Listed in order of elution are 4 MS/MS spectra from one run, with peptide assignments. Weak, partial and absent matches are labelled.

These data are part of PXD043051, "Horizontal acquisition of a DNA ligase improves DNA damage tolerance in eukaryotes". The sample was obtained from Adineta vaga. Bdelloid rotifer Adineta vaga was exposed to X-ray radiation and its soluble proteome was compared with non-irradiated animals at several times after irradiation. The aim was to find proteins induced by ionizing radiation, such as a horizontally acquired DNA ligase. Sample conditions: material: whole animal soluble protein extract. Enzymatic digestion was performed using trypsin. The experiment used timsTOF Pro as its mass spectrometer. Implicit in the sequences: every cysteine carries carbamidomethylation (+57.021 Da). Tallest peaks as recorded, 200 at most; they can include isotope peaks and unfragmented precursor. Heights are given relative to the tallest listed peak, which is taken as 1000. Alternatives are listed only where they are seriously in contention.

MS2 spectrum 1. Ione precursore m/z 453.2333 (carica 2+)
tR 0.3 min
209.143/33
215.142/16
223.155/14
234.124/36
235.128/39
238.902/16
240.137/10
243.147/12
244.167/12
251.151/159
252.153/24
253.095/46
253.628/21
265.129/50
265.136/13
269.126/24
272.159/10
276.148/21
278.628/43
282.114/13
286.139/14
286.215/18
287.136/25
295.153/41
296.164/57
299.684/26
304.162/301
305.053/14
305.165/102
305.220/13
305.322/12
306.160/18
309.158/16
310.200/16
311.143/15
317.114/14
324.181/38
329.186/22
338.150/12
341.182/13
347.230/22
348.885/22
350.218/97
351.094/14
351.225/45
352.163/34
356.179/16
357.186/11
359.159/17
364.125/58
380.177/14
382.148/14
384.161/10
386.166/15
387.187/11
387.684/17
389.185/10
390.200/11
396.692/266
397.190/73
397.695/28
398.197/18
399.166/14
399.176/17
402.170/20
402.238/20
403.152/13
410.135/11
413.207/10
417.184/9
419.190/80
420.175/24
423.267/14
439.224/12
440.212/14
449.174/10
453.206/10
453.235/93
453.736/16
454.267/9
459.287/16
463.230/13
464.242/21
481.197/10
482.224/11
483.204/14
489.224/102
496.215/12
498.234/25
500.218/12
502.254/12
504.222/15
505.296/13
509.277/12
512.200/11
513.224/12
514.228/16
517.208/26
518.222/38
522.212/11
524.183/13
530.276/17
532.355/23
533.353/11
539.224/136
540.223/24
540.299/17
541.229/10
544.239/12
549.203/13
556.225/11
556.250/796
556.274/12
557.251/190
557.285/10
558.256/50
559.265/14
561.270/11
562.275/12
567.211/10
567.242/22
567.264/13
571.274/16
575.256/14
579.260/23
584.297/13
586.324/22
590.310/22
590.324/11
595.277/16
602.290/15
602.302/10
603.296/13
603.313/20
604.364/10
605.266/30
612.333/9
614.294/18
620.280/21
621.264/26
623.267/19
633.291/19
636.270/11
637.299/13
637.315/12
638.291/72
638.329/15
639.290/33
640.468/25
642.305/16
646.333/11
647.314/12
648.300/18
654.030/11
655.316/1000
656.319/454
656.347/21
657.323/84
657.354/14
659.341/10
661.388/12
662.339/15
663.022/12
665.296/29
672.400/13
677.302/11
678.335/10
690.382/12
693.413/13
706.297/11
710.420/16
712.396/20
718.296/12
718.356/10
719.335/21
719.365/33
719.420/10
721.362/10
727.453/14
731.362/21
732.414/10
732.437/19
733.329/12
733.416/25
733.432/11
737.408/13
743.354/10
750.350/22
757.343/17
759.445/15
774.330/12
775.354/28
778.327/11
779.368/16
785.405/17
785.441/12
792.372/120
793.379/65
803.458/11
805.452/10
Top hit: IHVHDER - good
PTMs: none
Measured neutral mass: 904.452 Da
Residues the ladder does not order: E6-R7
Peak annotations: a2 at 223.155; b2 at 251.151; b2 isotope at 252.153; internal HD at 253.095; y4(2+) at 278.628; y2-17 at 287.136; y2 at 304.162; y2 isotope at 305.165; b3 at 350.218; b3 isotope at 351.225; internal VHD at 352.163; y6-18(2+) at 387.684; y6(2+) at 396.692; y3 at 419.190; precursor(2+) at 453.235; precursor(2+) isotope at 453.736; internal HVHD at 489.224; y4-17 at 539.224; y4-17 isotope at 540.223; y4-17 2nd isotope at 541.229; y4 at 556.250; y4 isotope at 557.251; y4 2nd isotope at 558.256; b5-18 at 584.297; b5 at 602.302; y5-18 at 637.299; y5-17 at 638.291; y5-17 isotope at 639.290; y5 at 655.316; y5 isotope at 656.319; y5 2nd isotope at 657.323; y6-17 at 775.354; y6 at 792.372; y6 isotope at 793.379

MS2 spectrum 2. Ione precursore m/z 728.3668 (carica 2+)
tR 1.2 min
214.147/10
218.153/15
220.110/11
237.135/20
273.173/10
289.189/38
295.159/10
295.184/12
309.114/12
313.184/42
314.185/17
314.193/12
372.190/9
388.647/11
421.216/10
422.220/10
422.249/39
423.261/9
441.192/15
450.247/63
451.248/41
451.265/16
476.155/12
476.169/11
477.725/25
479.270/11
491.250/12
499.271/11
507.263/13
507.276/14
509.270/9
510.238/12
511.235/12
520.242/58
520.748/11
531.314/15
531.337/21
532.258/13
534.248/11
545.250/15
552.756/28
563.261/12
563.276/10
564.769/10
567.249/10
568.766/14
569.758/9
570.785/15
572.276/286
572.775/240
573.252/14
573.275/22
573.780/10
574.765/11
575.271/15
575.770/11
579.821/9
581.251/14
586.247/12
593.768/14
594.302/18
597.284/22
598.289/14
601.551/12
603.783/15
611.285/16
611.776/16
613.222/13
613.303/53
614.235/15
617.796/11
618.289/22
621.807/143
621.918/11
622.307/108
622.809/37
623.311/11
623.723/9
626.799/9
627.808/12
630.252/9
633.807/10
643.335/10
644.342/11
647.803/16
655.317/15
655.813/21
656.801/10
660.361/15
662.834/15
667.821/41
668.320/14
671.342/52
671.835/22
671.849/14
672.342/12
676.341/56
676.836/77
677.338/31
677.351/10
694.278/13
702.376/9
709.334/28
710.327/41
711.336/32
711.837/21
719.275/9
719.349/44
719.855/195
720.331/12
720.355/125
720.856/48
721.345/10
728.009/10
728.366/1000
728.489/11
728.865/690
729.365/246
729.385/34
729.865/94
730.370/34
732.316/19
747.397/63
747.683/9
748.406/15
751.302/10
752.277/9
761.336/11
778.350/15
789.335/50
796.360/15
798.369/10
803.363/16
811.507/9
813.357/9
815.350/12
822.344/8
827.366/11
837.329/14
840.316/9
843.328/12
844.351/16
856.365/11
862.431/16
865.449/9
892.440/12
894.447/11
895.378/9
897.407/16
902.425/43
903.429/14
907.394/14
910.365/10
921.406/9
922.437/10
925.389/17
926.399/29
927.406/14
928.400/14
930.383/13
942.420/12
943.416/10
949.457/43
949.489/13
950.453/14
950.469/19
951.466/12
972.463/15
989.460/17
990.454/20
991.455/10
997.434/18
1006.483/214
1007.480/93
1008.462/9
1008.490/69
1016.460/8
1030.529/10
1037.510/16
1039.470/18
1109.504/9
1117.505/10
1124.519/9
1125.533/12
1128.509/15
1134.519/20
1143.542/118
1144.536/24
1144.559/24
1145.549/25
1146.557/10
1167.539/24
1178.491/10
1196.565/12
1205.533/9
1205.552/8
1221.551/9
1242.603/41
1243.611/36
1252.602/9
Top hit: none found
Measured neutral mass: 1454.719 Da

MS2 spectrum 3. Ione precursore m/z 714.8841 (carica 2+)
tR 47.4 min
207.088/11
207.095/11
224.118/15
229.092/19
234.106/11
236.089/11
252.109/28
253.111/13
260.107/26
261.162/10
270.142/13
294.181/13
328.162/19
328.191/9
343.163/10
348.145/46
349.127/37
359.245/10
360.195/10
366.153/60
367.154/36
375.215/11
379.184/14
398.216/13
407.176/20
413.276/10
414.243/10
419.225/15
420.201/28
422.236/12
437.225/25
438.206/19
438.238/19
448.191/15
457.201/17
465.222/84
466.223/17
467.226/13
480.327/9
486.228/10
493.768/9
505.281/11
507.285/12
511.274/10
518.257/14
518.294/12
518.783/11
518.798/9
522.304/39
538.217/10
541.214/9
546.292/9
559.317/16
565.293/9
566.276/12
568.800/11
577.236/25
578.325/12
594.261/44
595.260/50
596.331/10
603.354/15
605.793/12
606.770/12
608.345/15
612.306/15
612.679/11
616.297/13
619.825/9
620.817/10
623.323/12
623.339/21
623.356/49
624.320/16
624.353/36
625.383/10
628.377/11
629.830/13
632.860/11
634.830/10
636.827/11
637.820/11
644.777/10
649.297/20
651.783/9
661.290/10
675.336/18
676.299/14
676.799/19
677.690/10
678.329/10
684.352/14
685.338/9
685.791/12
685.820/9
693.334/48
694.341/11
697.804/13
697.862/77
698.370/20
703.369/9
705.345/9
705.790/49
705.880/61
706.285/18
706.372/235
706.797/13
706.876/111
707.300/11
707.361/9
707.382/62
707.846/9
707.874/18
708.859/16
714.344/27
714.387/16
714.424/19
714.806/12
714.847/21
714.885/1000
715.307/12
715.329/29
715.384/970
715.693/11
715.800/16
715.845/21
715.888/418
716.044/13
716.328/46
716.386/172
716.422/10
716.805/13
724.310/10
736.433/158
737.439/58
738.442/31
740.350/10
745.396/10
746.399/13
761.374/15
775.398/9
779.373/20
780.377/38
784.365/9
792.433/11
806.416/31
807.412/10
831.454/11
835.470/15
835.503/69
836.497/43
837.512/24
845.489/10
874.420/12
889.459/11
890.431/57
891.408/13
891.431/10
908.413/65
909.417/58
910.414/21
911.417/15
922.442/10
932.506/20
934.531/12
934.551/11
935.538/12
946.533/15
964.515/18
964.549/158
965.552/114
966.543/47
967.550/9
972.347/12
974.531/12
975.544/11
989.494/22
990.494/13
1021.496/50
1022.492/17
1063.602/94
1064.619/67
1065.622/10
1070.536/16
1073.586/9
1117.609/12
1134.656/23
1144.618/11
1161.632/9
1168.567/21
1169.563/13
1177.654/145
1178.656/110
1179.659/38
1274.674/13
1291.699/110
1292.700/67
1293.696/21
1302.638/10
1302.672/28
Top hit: HELNQLATYALR - speculative; or HELNQALTYALR - speculative
The order of two neighbouring residues is in doubt.
Measured neutral mass: 1427.754 Da
Peak annotations for the first candidate: y3 at 359.245; y4-17 at 505.281; y4 at 522.304; y5 at 623.356; y5 isotope at 624.353; precursor-18(2+) at 705.880; precursor-17(2+) at 706.372; precursor-17(2+) isotope at 706.876; precursor-17(2+) 2nd isotope at 707.382; precursor(2+) at 714.885; precursor(2+) isotope at 715.384; b7 at 806.416; b8-18 at 889.459; b8-17 at 890.431; b8-17 isotope at 891.431; y8 at 935.538; b9 at 1070.536; y11-17 at 1274.674; y11 at 1291.699; y11 isotope at 1292.700; y11 2nd isotope at 1293.696
Probable second peptide in the scan: GMAFIETCVANSK/2 at m/z 714.34, with b3 at 260.107; b4 at 407.176; y4 at 419.225; y5 at 518.294; y6 at 678.329; y7 at 779.373; y8 at 908.413; y9 at 1021.496; y10 at 1168.567

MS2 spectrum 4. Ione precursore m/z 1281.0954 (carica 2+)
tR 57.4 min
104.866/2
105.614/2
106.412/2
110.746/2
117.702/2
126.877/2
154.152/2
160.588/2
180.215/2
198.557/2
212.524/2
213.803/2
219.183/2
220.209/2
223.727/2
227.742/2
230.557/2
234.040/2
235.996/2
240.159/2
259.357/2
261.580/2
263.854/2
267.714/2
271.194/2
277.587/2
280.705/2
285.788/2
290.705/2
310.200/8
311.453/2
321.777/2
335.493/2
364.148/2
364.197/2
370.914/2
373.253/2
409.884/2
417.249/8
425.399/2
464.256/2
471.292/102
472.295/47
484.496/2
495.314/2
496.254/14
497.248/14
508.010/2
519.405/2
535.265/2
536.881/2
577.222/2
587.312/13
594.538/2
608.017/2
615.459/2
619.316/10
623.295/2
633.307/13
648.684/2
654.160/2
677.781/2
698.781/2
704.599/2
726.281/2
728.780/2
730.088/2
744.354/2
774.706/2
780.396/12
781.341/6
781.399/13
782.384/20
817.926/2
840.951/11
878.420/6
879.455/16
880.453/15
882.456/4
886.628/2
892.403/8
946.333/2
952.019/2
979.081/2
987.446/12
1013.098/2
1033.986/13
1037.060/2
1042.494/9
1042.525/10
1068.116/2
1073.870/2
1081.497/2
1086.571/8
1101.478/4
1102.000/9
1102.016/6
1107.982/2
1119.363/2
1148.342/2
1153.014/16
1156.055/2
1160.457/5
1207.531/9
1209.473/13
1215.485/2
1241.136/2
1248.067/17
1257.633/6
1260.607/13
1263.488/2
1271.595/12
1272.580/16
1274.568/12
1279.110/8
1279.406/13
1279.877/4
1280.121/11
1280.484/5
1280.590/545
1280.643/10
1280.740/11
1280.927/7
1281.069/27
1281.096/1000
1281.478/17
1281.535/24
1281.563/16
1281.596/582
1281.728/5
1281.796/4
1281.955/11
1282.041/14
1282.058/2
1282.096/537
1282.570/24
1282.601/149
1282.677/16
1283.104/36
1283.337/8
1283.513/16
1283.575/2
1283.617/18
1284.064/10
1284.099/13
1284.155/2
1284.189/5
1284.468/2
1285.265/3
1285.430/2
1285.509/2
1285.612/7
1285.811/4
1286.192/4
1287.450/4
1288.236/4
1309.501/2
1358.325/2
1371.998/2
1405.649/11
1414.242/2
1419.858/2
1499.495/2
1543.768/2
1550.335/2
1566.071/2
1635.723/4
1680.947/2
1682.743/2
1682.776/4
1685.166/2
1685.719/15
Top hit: none found
Measured neutral mass: 2560.176 Da